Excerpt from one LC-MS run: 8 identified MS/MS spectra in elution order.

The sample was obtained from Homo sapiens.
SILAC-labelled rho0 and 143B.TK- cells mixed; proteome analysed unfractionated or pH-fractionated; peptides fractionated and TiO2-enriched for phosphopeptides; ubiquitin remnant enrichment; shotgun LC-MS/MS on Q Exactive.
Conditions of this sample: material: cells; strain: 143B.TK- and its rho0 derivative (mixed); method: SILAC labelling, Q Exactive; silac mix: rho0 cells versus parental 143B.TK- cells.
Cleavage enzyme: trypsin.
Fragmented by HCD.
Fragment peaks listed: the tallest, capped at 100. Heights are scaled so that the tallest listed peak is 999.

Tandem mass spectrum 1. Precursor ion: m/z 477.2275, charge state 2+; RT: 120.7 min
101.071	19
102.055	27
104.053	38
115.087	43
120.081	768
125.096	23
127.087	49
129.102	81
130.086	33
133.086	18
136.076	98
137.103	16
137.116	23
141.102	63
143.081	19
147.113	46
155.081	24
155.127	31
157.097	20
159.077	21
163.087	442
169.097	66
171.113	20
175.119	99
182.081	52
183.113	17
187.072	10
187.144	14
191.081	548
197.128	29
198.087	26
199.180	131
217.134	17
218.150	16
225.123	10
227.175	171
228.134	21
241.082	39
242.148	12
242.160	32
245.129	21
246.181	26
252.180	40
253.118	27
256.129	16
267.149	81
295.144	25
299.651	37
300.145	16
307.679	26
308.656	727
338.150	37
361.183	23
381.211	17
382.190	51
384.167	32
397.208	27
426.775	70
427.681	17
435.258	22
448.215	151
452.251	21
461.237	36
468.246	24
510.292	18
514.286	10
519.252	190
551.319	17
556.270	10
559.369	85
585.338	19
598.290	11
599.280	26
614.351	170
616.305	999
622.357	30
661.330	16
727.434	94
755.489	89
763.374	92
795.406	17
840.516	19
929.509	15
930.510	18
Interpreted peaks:
616.305 → y_6
120.081 → imm. F
308.656 → y_6^2+
191.081 → b_1
163.087 → a_1
519.252 → y_5
448.215 → y_4
175.119 → y_1
763.374 → y_7
169.097 → internal-PA
141.102 → internal-PA-CO
382.190 → y_7^2+
299.651 → y_6-H2O^2+
338.150 → b_2
599.280 → y_6-NH3
361.183 → y_3
245.129 → internal-FP
159.077 → internal-AS
217.134 → internal-FP-CO
256.129 → internal-PAS
300.145 → y_6-NH3^2+
598.290 → y_6-H2O
187.072 → internal-AD
Sequences that fit:
1) (+43.01)-FFPASADR: 0.99
Chemical formula: C43H60N12O13 | Mass error: +0.2 ppm | From protein: Protein disulfide-isomerase (P4HB, P07237) | Neutral mass: 952.440 Da

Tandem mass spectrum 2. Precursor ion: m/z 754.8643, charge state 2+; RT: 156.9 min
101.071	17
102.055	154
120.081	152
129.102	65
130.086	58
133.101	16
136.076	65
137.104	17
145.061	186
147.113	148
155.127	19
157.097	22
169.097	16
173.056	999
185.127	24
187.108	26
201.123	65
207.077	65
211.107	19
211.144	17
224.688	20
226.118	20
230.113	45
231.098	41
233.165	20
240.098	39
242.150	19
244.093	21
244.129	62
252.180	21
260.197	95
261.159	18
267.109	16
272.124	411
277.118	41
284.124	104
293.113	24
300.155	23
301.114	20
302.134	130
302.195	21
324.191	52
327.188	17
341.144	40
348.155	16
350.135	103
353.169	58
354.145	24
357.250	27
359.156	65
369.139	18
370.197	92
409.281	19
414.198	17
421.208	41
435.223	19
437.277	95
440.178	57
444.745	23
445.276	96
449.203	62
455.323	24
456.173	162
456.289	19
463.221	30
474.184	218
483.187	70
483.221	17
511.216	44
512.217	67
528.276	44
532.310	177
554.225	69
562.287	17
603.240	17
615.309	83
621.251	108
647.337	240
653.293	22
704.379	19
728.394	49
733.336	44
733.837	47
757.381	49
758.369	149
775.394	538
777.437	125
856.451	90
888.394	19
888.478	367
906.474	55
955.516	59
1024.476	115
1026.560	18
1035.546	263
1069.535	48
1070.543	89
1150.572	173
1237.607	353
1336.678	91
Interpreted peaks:
173.056 → b_1
775.394 → y_7
272.124 → b_2
888.478 → y_8
1237.607 → y_11
1035.546 → y_9
647.337 → y_6
474.184 → b_4
145.061 → a_1
532.310 → y_5
1150.572 → y_10
456.173 → b_4-H2O
102.055 → imm. E
120.081 → imm. F
758.369 → y_7-NH3
147.113 → y_1
302.134 → internal-VSD
621.251 → b_5
284.124 → internal-VSD-H2O
350.135 → internal-SDF
445.276 → y_4
260.197 → y_2
1336.678 → y_12
359.156 → b_3
129.102 → y_1-H2O
244.129 → a_2
449.203 → internal-VSDF
130.086 → y_1-NH3
757.381 → y_7-H2O
341.144 → b_3-H2O
463.221 → internal-SDFI
187.108 → internal-VS
444.745 → y_8^2+
244.093 → internal-QD
233.165 → internal-FI-CO
242.150 → internal-IQ
261.159 → internal-FI
101.071 → imm. Q
603.240 → b_5-H2O
169.097 → internal-VS-H2O
Sequences that fit:
1) (+43.01)-EVSDFIQDSGQIK: 0.99
Chemical formula: C64H101N17O25 | Mass error: -0.9 ppm | From protein: Sperm-associated antigen 7 (SPAG7, O75391) | Neutral mass: 1507.714 Da

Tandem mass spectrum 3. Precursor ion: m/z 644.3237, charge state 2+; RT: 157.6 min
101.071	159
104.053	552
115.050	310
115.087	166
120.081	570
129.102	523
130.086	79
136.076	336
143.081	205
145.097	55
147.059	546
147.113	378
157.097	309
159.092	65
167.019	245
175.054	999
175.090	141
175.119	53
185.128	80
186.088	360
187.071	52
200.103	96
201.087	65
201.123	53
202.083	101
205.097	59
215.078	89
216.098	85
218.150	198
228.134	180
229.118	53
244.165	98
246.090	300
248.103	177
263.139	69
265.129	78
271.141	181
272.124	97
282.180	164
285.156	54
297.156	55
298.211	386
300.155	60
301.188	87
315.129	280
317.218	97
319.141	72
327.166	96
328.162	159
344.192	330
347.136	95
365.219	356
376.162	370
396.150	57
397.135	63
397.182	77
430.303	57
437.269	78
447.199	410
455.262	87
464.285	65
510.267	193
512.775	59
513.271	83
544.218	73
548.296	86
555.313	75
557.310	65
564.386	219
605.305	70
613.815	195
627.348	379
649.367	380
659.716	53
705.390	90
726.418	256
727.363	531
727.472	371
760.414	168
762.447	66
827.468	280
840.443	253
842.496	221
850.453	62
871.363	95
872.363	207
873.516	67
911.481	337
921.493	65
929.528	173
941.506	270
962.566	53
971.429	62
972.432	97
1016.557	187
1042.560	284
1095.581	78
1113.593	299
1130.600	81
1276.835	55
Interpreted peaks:
175.054 → b_1
120.081 → imm. F
104.053 → imm. M
147.059 → a_1
129.102 → y_1-H2O
627.348 → y_5
147.113 → y_1
365.219 → y_3
136.076 → imm. Y
246.090 → b_2
1113.593 → y_10
1042.560 → y_9
827.468 → y_7
941.506 → y_8
726.418 → y_6
218.150 → y_2
347.136 → b_3
548.296 → y_10-H2O^2+
513.271 → y_9-NH3^2+
130.086 → y_1-NH3
1095.581 → y_10-H2O
544.218 → b_5-H2O
319.141 → a_3
464.285 → y_4
512.775 → y_9-H2O^2+
201.123 → y_2-NH3
Sequences that fit:
1) (+43.01)-MATNTVYVFAK: 0.99
Chemical formula: C58H90N14O17S | Mass error: -0.0 ppm | From protein: DNA-directed RNA polymerase II subunit RPB2 (POLR2B, P30876) | Neutral mass: 1286.633 Da

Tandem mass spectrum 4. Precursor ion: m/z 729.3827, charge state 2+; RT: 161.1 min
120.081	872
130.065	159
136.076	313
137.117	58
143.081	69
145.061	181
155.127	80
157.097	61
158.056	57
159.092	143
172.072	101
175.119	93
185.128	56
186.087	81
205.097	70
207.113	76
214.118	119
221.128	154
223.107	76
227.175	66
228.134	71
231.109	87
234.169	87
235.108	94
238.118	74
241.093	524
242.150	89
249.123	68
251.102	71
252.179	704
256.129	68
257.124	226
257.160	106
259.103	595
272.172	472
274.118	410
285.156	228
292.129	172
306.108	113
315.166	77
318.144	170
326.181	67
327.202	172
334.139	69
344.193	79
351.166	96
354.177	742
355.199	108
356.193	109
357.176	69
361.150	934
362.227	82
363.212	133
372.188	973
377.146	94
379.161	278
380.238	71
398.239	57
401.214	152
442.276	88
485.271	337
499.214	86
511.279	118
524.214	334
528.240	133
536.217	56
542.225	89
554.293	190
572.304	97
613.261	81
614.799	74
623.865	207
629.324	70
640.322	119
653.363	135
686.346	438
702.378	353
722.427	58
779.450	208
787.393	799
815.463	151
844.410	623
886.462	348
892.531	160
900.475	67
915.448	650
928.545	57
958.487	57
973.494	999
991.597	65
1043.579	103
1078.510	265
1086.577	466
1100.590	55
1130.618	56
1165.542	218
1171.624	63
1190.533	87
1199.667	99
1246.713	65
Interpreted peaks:
973.494 → y_9
372.188 → b_4
787.393 → y_7
354.177 → b_4-H2O
259.103 → b_3
241.093 → b_3-H2O
272.172 → y_2
1086.577 → y_10
686.346 → y_6
886.462 → y_8
485.271 → b_5
554.293 → b_6-H2O
401.214 → y_3
653.363 → b_7-H2O
1199.667 → y_11
572.304 → b_6
175.119 → y_1
231.109 → a_3
344.193 → a_4
629.324 → y_5
958.487 → b_10
158.056 → b_2
Sequences that fit:
1) (+43.01)-GGTLLSVTGEVEPR: 0.99
Chemical formula: C61H104N18O23 | Mass error: -0.9 ppm | Neutral mass: 1456.751 Da

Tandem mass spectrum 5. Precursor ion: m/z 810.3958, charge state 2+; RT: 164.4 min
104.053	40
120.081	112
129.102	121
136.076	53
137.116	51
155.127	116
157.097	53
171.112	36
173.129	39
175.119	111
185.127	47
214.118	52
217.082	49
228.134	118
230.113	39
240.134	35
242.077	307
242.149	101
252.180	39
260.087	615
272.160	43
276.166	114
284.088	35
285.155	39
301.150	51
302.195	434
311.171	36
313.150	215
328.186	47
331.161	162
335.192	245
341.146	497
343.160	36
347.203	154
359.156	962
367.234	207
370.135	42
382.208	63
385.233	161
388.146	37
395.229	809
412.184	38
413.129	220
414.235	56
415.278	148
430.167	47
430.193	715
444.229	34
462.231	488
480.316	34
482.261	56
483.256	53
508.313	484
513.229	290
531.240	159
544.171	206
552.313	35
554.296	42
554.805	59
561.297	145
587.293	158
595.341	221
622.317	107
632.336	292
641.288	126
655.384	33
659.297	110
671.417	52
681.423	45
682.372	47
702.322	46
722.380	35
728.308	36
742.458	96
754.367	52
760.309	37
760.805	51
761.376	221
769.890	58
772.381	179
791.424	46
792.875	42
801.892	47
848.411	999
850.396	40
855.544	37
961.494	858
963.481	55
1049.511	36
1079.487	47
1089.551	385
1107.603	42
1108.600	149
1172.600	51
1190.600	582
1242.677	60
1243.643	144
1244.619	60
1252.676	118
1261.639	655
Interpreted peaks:
848.411 → y_8
359.156 → b_3
961.494 → y_9
430.193 → b_4
1261.639 → y_12
260.087 → b_2
1190.600 → y_11
341.146 → b_3-H2O
462.231 → y_4
1089.551 → y_10
242.077 → b_2-H2O
632.336 → y_6
513.229 → b_5-H2O
761.376 → y_7
772.381 → b_7
331.161 → a_3
531.240 → b_5
587.293 → y_11-NH3^2+
347.203 → y_3
561.297 → y_5
641.288 → b_6-H2O
276.166 → y_2
175.119 → y_1
659.297 → b_6
622.317 → y_12-H2O^2+
242.149 → internal-QL
1244.619 → y_12-NH3
414.235 → internal-ATQL
754.367 → b_7-H2O
301.150 → internal-ATQ
217.082 → internal-SE
272.160 → internal-TVA
230.113 → internal-TQ
412.184 → b_4-H2O
171.112 → internal-VA
722.380 → y_14-H2O^2+
Sequences that fit:
1) (+43.01)-DTVATQLSEAVDATR: 0.99
Chemical formula: C65H110N20O28 | Mass error: -1.7 ppm | From protein: Perilipin-3 (PLIN3, O60664) | Neutral mass: 1618.777 Da

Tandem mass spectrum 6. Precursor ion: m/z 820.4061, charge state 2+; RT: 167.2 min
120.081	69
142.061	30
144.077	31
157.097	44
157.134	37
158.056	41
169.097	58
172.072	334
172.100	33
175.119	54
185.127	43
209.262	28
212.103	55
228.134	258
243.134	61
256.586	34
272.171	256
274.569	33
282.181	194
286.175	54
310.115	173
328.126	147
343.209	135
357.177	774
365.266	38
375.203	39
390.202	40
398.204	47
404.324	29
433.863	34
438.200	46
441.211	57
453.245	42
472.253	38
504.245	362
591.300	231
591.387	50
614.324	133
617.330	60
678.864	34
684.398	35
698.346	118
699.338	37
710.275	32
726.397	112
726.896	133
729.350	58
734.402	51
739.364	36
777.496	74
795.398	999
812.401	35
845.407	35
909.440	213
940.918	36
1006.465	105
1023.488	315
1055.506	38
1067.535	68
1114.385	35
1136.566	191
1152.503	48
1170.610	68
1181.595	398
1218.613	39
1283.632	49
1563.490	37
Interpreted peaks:
795.398 → y_7
357.177 → b_3
504.245 → b_4
1023.488 → y_9
228.134 → b_2
272.171 → y_2
909.440 → y_8
1136.566 → y_10
343.209 → y_3
698.346 → y_6
1006.465 → y_9-NH3
120.081 → imm. F
243.134 → internal-IE
617.330 → b_5
169.097 → internal-AP
212.103 → internal-NP
175.119 → y_1
1283.632 → y_11
398.204 → y_7^2+
438.200 → internal-NPPE
390.202 → internal-IEF
375.203 → internal-FLN
472.253 → y_4
845.407 → b_7
Sequences that fit:
1) (+43.01)-AIEFLNNPPEEAPR: 0.99
Chemical formula: C72H110N20O24 | Mass error: -1.5 ppm | From protein: La-related protein 7 (LARP7, Q4G0J3) | Neutral mass: 1638.798 Da

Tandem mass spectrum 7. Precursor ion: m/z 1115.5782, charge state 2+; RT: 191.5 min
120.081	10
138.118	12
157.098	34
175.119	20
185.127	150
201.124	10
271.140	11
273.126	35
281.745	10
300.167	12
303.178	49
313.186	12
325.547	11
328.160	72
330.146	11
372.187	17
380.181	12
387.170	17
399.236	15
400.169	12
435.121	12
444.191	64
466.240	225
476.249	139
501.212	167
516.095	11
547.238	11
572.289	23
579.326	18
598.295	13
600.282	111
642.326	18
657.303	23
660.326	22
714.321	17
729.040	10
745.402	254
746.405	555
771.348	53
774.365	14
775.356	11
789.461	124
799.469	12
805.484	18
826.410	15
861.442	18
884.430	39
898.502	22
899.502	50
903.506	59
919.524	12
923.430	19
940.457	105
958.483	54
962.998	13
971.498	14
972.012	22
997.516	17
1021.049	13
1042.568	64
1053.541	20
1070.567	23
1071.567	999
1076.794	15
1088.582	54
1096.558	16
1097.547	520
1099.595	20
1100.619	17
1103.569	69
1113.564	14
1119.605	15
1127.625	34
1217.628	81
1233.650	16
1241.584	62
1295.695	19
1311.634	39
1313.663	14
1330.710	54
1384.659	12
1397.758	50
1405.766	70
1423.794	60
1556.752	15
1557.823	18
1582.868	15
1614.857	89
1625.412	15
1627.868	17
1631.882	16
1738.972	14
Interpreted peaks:
1071.567 → y_9-NH3
466.240 → y_3
789.461 → y_6
1614.857 → y_15
1217.628 → y_10
903.506 → y_7
1330.710 → y_11
1088.582 → y_9
303.178 → y_2
175.119 → y_1
1557.823 → y_14
579.326 → y_4
1021.049 → y_21^2+
962.998 → y_20-NH3^2+
271.140 → internal-VGGG
Sequences that fit:
1) (+42.01)-M(+15.99)VGGGGVGGGLLENANPLIYQR: 0.90
Chemical formula: C96H156N28O31S | Mass error: +9.3 ppm | From protein: Cytosolic iron-sulfur assembly component 2B (CIAO2B, Q9Y3D0) | Neutral mass: 2229.142 Da

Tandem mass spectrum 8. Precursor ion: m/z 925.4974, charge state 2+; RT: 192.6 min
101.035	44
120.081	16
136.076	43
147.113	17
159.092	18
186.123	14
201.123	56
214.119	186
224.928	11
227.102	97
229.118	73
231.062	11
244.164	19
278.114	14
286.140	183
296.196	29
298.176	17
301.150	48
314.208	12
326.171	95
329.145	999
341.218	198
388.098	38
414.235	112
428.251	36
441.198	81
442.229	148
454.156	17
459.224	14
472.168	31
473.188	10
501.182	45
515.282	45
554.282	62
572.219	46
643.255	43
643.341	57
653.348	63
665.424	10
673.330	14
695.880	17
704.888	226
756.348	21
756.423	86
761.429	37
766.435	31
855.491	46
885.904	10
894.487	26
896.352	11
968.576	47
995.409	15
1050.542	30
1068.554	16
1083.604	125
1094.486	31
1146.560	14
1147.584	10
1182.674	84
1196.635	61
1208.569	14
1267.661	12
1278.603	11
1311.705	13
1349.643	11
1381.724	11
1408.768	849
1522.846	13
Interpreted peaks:
329.145 → b_3
1408.768 → y_13
704.888 → y_13^2+
341.218 → y_3
214.119 → b_2
442.229 → b_4
1083.604 → y_10
414.235 → a_4
227.102 → internal-PE
326.171 → internal-DIP
756.423 → y_7
1182.674 → y_11
441.198 → internal-PEVD
229.118 → internal-LD
653.348 → internal-PEVDLV
554.282 → internal-PEVDL
643.341 → y_6
201.123 → internal-LD-CO
301.150 → a_3
968.576 → y_9
855.491 → y_8
515.282 → y_5
101.035 → b_1
761.429 → y_14^2+
428.251 → y_4
244.164 → y_2
695.880 → y_13-H2O^2+
147.113 → y_1
186.123 → a_2
1311.705 → y_12
Sequences that fit:
1) (+43.01)-GLDIPEVDLVIQSSPPK: 0.99
Chemical formula: C82H136N20O28 | Mass error: -1.6 ppm | From protein: Nucleolar RNA helicase 2 (DDX21, Q9NR30) | Neutral mass: 1848.980 Da